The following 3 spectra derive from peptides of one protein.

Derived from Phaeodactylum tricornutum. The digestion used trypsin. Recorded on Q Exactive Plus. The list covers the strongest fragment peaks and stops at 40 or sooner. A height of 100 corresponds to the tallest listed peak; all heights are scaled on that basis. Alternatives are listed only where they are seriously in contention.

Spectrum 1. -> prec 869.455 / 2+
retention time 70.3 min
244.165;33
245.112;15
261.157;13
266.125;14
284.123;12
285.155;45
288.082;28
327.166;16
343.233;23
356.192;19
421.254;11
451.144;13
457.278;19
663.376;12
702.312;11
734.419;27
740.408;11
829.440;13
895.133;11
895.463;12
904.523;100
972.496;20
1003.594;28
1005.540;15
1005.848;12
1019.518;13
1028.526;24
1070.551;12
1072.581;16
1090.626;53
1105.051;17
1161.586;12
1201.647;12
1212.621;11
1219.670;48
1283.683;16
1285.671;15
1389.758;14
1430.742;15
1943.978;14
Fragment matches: 421.254 -> y3 +FVR, 663.376 -> y5 +EI, 734.419 -> y6 +A, 904.523 -> y8 +GL, 1003.594 -> y9 +V, 1090.626 -> y10 +S, 1219.670 -> y11 +E, 1389.758 -> y13 +GL, 1201.647 -> y11-H2O
Plausible peptides:
1. SSSSGLESVGLAEIFVR 99%

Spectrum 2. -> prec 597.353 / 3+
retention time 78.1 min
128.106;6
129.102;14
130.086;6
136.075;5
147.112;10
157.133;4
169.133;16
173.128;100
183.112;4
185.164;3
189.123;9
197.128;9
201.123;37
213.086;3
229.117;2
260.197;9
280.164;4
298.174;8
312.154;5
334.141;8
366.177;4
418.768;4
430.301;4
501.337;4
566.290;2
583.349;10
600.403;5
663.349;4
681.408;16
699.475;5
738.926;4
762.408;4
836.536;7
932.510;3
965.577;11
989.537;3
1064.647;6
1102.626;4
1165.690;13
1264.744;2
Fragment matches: 147.112 -> y1 +K, 260.197 -> y2 +L, 430.301 -> y4 +GI, 501.337 -> y5 +A, 600.403 -> y6 +V, 699.475 -> y7 +V, 836.536 -> y8 +H, 418.768 -> y8²⁺, 965.577 -> y9 +E, 1064.647 -> y10 +V, 1165.690 -> y11 +T, 583.349 -> y11²⁺, 1264.744 -> y12 +V, 681.408 -> y13²⁺ +P, 738.926 -> y14²⁺ +D, 201.123 -> b2 +TV, 129.102 -> y1-H2O, 130.086 -> y1-NH3, 183.112 -> b2-H2O, 173.128 -> a2, 169.133 -> PV-CO internal, 197.128 -> PV internal, 213.086 -> DP internal, 229.117 -> LD internal, 280.164 -> PVT-H2O internal, 298.174 -> PVT internal, 312.154 -> DPV internal, 366.177 -> VEH internal
Plausible peptides:
1. TVLDPVTVEHVVAGILK 99%

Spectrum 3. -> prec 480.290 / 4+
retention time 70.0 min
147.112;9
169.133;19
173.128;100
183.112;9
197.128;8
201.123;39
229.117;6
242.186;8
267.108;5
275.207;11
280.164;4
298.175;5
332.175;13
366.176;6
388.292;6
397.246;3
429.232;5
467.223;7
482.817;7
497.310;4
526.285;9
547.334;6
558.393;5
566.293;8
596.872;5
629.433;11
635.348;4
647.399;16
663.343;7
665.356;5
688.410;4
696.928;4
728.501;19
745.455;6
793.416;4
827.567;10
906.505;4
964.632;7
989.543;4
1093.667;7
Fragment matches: 147.112 -> y1 +K, 275.207 -> y2 +K, 388.292 -> y3 +L, 558.393 -> y5 +GI, 629.433 -> y6 +A, 728.501 -> y7 +V, 827.567 -> y8 +V, 964.632 -> y9 +H, 482.817 -> y9²⁺, 1093.667 -> y10 +E, 547.334 -> y10²⁺, 596.872 -> y11²⁺ +V, 647.399 -> y12²⁺ +T, 696.928 -> y13²⁺ +V, 745.455 -> y14²⁺ +P, 497.310 -> y14³⁺, 201.123 -> b2 +TV, 429.232 -> b4 +LD, 526.285 -> b5 +P, 688.410 -> y13-NH3²⁺, 183.112 -> b2-H2O, 173.128 -> a2, 169.133 -> PV-CO internal, 197.128 -> PV internal, 229.117 -> LD internal, 242.186 -> LK internal, 267.108 -> EH internal, 280.164 -> PVT-H2O internal, 298.175 -> PVT internal, 366.176 -> VEH internal, 397.246 -> PVTV internal, 467.223 -> TVEH internal, 663.343 -> PVTVEH internal
Plausible peptides:
1. TVLDPVTVEHVVAGILKK 99%

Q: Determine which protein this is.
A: Biotin carboxylase (ACC2, B7GEB5).